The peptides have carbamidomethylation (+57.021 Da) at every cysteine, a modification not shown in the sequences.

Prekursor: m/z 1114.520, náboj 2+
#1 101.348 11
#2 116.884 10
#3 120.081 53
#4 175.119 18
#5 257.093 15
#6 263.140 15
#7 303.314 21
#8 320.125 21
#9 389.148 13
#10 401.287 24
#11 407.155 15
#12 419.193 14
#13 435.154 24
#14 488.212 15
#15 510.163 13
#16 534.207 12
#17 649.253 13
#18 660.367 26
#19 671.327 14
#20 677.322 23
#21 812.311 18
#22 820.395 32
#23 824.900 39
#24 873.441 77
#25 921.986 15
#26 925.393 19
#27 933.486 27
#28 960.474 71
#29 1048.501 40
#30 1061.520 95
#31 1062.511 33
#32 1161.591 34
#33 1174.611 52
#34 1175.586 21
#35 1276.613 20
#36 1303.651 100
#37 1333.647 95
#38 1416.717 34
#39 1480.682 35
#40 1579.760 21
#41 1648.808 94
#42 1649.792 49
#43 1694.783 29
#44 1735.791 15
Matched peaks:
y1 +R: 175.119
y6: 677.322
y8 +PV: 873.441
y9 +S: 960.474
y10 +T: 1061.520
y11 +L: 1174.611
y12 +E: 1303.651
y13 +I: 1416.717
b4: 435.154
b6 +VD: 649.253
b7 +Y: 812.311
b8 +I: 925.393
y19-NH3^2+: 1048.501
a4: 407.155
internal DFG: 320.125
internal DFGV: 419.193
immonium F: 120.081
Likeliest peptide: DDFGVDYIELTSPVASEQSR
Chance of being right: 0.99
Modified residues: none
Molecular formula: C96H146N24O37
Intensity explained: 48%
Bond coverage: 10 of 19
Termini: one end was not made by the enzyme
Residues whose order the peaks leave open: D1-G4, V5-D6, P13-V14, A15-S19

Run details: Cleavage enzyme: trypsin. Fragmentation was carried out by HCD.